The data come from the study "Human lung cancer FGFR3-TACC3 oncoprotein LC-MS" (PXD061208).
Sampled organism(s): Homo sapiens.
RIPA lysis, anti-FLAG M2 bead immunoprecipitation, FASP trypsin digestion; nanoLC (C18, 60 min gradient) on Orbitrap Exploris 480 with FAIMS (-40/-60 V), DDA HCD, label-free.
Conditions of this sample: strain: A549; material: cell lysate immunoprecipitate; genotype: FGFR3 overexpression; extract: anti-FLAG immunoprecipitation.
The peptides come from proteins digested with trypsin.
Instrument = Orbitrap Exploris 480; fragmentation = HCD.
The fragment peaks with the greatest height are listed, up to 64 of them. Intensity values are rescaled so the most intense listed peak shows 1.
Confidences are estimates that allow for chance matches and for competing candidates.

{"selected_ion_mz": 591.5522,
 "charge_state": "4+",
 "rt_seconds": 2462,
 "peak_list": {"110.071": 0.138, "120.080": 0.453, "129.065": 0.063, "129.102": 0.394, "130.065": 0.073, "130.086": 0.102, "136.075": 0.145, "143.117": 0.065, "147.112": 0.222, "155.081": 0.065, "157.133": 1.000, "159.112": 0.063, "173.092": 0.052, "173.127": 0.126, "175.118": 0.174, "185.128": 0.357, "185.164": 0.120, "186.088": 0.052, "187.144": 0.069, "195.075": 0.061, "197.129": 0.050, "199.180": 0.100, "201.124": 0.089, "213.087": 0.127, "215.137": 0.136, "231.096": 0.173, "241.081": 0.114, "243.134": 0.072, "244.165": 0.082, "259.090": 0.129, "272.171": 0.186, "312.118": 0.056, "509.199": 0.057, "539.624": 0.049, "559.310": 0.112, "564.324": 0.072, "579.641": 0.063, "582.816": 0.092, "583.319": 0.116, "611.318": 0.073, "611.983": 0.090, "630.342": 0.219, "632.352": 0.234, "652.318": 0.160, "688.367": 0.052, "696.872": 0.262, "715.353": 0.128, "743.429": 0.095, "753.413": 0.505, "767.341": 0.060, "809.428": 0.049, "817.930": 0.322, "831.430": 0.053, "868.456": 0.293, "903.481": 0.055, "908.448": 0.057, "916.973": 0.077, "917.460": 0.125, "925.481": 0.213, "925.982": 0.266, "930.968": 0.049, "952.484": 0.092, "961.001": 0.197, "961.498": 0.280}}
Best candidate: ALEEANTELEVKIRDWYQR, 99%
Monoisotopic mass: 2362.1917 Da
Precursor error: -5.1 ppm
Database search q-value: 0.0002
Taxon: Homo sapiens
Measured neutral mass: 2362.180 Da
Fragment matches:
mz,ion
136.075,imm Y
157.133,a2
175.118,y1
185.128,b2
186.088,int AN
213.087,int TE-H2O
215.137,int LE-CO
231.096,int TE
241.081,int EE-H2O
243.134,int LE
259.090,int EE
582.816,y8++
583.319,y8++ isotope
632.352,y9++
652.318,y4
688.367,y10-NH3++
696.872,y10++
753.413,y11++
767.341,y5
809.428,y12-NH3++
817.930,y12++
868.456,y13++
916.973,y14-NH3++
925.481,y14++
925.982,y14++ isotope
952.484,y15-NH3++
961.001,y15++
961.498,y15++ isotope